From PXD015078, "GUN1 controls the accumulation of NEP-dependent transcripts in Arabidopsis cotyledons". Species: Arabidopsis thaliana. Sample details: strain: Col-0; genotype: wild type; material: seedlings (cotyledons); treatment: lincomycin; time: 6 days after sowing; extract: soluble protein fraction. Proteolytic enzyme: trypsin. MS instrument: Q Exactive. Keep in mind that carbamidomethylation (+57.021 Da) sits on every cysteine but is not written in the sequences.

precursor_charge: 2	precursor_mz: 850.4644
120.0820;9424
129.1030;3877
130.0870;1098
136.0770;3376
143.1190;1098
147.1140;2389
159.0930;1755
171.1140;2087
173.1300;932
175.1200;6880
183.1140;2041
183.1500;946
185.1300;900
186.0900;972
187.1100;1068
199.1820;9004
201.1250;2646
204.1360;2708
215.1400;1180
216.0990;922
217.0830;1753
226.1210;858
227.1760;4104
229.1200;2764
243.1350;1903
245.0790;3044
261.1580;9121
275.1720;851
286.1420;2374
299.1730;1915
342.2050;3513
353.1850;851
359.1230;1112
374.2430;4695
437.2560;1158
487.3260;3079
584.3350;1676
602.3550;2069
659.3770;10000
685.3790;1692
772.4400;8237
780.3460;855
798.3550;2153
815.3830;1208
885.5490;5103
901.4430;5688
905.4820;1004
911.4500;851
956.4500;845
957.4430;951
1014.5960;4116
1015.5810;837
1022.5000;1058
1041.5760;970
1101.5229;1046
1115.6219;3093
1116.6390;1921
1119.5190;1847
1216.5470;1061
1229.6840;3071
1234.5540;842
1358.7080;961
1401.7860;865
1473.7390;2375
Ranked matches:
  LLDENTELLGDIIGGK - confident
Calculated mass: 1698.9040 Da
Share of listed intensity explained: 57%
Measured neutral mass: 1698.914 Da
Order not fixed by the main ion series: N5-T6
Fragment annotation:
129.1030 y1-H2O+
130.0870 y1-NH3+
143.1190 internal-LG-CO
147.1140 y1+
171.1140 internal-LG
187.1100 y2-NH3+
199.1820 a2+
201.1250 internal-LD-CO
204.1360 y2+
215.1400 internal-EL-CO
216.0990 internal-NT
217.0830 internal-DE-CO
227.1760 b2+
229.1200 internal-LD
243.1350 internal-EL
245.0790 internal-DE
261.1580 y3+
286.1420 internal-LGD
342.2050 b3+
359.1230 internal-DEN
374.2430 y4+
487.3260 y5+
602.3550 y6+
659.3770 y7+
798.3550 b7-NH3+
815.3830 b7+
885.5490 y9+
911.4500 b8-NH3+
1014.5960 y10+
1229.6840 y12+